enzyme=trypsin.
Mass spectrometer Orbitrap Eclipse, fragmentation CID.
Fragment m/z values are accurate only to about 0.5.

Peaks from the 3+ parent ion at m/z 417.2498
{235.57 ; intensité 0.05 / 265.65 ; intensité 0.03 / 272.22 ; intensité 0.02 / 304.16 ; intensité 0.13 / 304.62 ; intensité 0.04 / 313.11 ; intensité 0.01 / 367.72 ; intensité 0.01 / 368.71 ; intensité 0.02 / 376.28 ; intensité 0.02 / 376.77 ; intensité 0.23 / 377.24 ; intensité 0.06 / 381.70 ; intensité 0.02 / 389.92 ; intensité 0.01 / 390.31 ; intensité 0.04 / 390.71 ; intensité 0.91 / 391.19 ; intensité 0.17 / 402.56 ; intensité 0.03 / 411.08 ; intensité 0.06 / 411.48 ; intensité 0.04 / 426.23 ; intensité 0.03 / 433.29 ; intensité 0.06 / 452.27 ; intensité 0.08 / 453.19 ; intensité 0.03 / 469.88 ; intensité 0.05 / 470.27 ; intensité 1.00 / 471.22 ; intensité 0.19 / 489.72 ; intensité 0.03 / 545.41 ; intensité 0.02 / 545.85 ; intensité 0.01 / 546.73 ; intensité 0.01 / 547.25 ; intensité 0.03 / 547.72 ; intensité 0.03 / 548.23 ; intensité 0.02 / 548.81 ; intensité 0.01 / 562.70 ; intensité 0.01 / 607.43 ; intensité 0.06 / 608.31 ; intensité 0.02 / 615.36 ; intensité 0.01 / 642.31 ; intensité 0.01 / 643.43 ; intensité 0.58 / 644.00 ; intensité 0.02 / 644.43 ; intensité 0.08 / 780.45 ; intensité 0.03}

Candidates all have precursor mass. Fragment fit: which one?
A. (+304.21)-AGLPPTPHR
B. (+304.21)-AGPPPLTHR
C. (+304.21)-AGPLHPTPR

The answer is C. Matched b and y ions: 6 for A, 2 for B and 11 for C.

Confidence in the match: very high
Labelled peaks: 235.57 y4²⁺, 304.16 y5²⁺, 376.28 b1, 390.71 b5²⁺, 433.29 b2, 452.27 y4-H2O, 453.19 y4-H2O iso1, 470.27 y4, 471.22 y4 iso1, 489.72 b7²⁺, 607.43 y5, 608.31 y5 iso1, 643.43 b4, 780.45 b5